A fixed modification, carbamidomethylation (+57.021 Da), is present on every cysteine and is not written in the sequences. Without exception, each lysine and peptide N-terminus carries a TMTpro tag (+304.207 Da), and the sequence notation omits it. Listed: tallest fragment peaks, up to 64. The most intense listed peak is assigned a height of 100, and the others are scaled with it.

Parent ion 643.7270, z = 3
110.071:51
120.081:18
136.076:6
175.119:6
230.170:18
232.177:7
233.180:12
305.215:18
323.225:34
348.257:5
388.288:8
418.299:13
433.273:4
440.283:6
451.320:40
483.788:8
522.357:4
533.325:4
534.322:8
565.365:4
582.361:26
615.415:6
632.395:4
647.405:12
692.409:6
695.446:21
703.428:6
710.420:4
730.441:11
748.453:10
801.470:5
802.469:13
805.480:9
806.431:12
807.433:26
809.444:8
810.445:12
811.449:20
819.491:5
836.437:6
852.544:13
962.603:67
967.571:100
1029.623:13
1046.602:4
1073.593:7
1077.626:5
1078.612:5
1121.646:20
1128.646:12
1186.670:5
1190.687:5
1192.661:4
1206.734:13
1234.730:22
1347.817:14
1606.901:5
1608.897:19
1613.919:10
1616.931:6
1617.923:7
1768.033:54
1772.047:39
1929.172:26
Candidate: KDDPGIIMK
Assignment confidence: very strong, 99%
PTMs: only the fixed ones
Chemical formula: C68[13C]21H152N14[15N]6O23S
Error: +0.3 ppm
Share of listed intensity explained: 40%
Backbone bonds with an ion: 7 of 8
Species: Rattus norvegicus
Residues the ladder does not order: P4-G5
Identified fragments:
305.215 whole tag
451.320 y1
582.361 y2
695.446 y3
852.544 b2
962.603 y6
967.571 b3
1077.626 y7
1121.646 b5
1192.661 y8
1206.734 a6
1234.730 b6
1347.817 b7
1929.172 precursor

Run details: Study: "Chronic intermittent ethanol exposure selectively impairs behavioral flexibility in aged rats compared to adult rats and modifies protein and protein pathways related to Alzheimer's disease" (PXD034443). Derived from Rattus norvegicus. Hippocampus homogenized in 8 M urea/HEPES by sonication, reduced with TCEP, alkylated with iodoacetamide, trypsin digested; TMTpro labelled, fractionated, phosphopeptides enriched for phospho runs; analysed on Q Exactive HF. Recorded for this sample: material: hippocampus; time: aged (70 weeks old at start); tmt mix: ethanol gavage and water gavage rats; fraction: 7. The digest was prepared with trypsin. Acquisition was done on Q Exactive HF.